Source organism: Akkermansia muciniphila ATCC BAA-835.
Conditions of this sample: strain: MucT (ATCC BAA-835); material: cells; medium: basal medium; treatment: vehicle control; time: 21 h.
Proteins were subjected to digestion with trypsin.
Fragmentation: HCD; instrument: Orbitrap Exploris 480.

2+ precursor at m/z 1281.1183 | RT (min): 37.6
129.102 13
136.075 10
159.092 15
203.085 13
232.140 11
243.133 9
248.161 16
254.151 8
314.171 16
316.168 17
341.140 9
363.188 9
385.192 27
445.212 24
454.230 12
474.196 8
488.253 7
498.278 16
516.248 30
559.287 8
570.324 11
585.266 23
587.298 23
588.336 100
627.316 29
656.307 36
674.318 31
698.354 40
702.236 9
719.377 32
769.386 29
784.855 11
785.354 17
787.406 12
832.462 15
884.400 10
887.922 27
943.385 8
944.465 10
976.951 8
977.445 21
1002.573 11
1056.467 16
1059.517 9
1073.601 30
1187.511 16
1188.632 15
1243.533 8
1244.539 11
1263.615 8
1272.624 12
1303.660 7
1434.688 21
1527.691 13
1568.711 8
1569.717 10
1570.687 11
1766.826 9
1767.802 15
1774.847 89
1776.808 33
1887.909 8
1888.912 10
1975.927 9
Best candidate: AMLEAASLPQDMDDAGLLMPKDTK
Est. probability: 99%
Mods: none; Elemental formula: C108H181N27O38S3; Precursor mass error: -0.1 ppm; Matched intensity: 58%; Protein match: Catalase (Amuc_2070, B2UPA8); Measured neutral mass: 2560.222 Da
Fragment assignments:
* 129.10 = y1-H2O
* 203.09 = b2
* 243.13 = internal LE
* 248.16 = y2
* 314.17 = internal LEA
* 316.17 = b3
* 363.19 = y3
* 445.21 = b4
* 454.23 = internal LPQD
* 488.25 = a5
* 516.25 = b5
* 570.32 = y5-H2O
* 588.34 = y5
* 656.31 = b7-H2O
* 674.32 = b7
* 702.24 = internal PQDMDD
* 719.38 = y6
* 769.39 = b8-H2O
* 787.41 = b8
* 832.46 = y7
* 887.92 = y16 2+
* 944.47 = y17 2+
* 1002.57 = y9
* 1073.60 = y10
* 1188.63 = y11
* 1303.66 = y12
* 1434.69 = y13
* 1774.85 = y16
* 1887.91 = y17
* 1888.91 = y17 isotope